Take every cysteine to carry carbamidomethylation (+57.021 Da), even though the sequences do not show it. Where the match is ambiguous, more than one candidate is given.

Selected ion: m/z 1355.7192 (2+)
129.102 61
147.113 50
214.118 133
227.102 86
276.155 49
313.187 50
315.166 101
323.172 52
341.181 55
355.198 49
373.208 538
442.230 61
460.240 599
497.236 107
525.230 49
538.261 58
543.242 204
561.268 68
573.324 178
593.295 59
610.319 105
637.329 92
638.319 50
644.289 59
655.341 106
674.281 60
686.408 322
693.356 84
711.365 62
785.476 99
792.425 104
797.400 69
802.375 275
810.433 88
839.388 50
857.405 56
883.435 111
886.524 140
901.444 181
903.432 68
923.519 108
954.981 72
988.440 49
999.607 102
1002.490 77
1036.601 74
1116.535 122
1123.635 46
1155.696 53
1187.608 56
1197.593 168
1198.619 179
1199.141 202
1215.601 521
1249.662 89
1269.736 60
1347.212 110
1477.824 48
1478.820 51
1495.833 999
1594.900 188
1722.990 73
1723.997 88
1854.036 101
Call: VNTPGSVSDMKVPENGVLTVLISPEK
Confidence: very strong, 99%
Monoisotopic mass: 2709.4259 Da
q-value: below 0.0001
Observed mass: 2709.424 Da
Explained peaks:
| m/z | ion |
|---|---|
| 147.113 | y1+ |
| 276.155 | y2+ |
| 373.208 | y3+ |
| 460.240 | y4+ |
| 573.324 | y5+ |
| 686.408 | y6+ |
| 785.476 | y7+ |
| 886.524 | y8+ |
| 999.607 | y9+ |
| 1155.696 | y11+ |
| 1269.736 | y12+ |
| 1495.833 | y14+ |
| 1594.900 | y15+ |
| 1722.990 | y16+ |
| 1854.036 | y17+ |
| 214.118 | b2+ |
| 315.166 | b3+ |
| 655.341 | b7+ |
| 857.405 | b9+ |
| 988.440 | b10+ |
| 1116.535 | b11+ |
| 1215.601 | b12+ |
| 129.102 | y1-H2O+ |
| 355.198 | y3-H2O+ |
| 442.230 | y4-H2O+ |
| 1477.824 | y14-H2O+ |
| 1478.820 | y14-NH3+ |
| 538.261 | b6-H2O+ |
| 637.329 | b7-H2O+ |
| 638.319 | b7-NH3+ |
| 839.388 | b9-H2O+ |
| 1197.593 | b12-H2O+ |
| 1187.608 | a12+ |
| 1347.212 | precursor-NH3++ |
| 227.102 | int PE |
| 341.181 | int PGSV |
| 497.236 | int PENGV |
| 543.242 | int PGSVSD |
| 610.319 | int PENGVL |
| 1723.997 | y16+ isotope |

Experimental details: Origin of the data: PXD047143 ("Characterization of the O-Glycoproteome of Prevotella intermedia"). The specimen is from Prevotella intermedia ATCC 25611 = DSM 20706. The digesting enzyme was trypsin. Spectrometer: Orbitrap Fusion Lumos.